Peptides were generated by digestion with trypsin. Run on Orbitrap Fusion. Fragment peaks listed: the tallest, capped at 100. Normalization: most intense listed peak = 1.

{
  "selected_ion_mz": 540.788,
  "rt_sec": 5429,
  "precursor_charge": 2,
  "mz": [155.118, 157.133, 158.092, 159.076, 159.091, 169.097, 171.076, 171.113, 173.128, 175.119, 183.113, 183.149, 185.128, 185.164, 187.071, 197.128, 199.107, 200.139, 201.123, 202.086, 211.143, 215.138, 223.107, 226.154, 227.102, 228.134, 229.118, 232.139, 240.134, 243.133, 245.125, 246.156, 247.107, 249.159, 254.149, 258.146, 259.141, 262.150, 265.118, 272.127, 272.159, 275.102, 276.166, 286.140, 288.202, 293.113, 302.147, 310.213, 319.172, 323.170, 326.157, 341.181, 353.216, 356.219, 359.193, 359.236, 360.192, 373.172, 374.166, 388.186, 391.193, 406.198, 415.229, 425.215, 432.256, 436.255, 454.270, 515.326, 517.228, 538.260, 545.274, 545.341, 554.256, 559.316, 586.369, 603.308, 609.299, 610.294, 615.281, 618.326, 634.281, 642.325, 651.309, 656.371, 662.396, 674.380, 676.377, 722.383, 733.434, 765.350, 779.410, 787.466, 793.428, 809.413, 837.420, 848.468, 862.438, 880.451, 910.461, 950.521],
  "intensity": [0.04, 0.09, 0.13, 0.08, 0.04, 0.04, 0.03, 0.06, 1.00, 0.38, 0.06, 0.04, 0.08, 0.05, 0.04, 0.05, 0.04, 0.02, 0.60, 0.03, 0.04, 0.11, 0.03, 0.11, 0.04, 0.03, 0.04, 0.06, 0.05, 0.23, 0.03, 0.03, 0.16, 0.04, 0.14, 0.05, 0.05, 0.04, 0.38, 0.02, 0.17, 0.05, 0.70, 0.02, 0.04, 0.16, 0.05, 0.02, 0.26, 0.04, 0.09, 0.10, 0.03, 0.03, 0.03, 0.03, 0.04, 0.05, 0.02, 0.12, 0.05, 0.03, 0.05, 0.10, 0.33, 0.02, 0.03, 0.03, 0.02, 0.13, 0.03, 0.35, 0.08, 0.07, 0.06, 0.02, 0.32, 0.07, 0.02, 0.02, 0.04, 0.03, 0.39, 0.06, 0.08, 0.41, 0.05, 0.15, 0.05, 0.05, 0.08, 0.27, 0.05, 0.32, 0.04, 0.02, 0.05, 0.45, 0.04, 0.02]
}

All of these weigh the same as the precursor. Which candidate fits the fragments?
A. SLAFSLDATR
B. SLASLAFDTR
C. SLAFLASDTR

Which one? B, SLASLAFDTR. Matching b and y ions: 6 for A, 11 for B and 7 for C.

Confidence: very strong
Annotation: 173.128 is a2, 276.166 is y2, 201.123 is b2, 880.451 is y8, 175.119 is y1, 809.413 is y7, 609.299 is y5, 272.159 is b3, 722.383 is y6, 254.149 is b3-H2O, 158.092 is y1-NH3, 538.260 is y4, 341.181 is b4-H2O, 157.133 is int LA-CO, 159.076 is int AS, 185.128 is int LA, 183.113 is b2-H2O, 259.141 is y2-NH3, 862.438 is y8-H2O, 391.193 is y3, 359.193 is b4, 454.270 is b5-H2O, 374.166 is y3-NH3